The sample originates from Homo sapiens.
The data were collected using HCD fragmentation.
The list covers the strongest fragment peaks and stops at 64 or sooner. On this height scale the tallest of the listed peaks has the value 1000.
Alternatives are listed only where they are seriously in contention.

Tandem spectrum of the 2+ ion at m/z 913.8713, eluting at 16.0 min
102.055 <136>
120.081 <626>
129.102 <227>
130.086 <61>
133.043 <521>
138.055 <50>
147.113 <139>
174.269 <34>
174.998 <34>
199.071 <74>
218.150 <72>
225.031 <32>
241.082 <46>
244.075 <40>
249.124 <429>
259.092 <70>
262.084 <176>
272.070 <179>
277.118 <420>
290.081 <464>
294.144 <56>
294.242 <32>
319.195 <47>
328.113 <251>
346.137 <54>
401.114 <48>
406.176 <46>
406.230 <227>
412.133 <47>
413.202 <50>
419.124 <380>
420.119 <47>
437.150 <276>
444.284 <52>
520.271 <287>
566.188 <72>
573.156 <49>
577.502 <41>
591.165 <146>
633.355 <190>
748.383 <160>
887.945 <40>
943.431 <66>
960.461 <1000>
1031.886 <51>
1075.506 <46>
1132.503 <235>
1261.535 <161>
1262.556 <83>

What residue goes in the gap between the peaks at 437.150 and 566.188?
Observed 129.038, residue mass 129.043, matched to glutamate (E).

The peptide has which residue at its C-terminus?
Lysine, symbol K.

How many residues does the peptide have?
It contains 16 residues.

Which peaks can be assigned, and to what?
- 147.113: y1
- 218.150: y2
- 319.195: y3
- 406.230: y4
- 520.271: y5
- 633.355: y6
- 748.383: y7
- 960.461: y9
- 1132.503: y11
- 1261.535: y12
- 277.118: b2
- 437.150: b3
- 566.188: b4
- 129.102: y1-H2O
- 130.086: y1-NH3
- 943.431: y9-NH3
- 249.124: a2
- 241.082: internal EE-H2O
- 259.092: internal EE
- 262.084: internal EC[Carbamidomethyl]-CO
- 272.070: internal EC[Carbamidomethyl]-H2O
- 290.081: internal EC[Carbamidomethyl]
- 328.113: internal DPD
- 401.114: internal EC[Carbamidomethyl]E-H2O
- 419.124: internal EC[Carbamidomethyl]E
- 102.055: imm. E
- 120.081: imm. F
- 133.043: imm. C(cam)

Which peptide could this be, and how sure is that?
* FEC[Carbamidomethyl]EEGDPDDINSTAK | 99%

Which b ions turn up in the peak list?
b2, b3 and b4.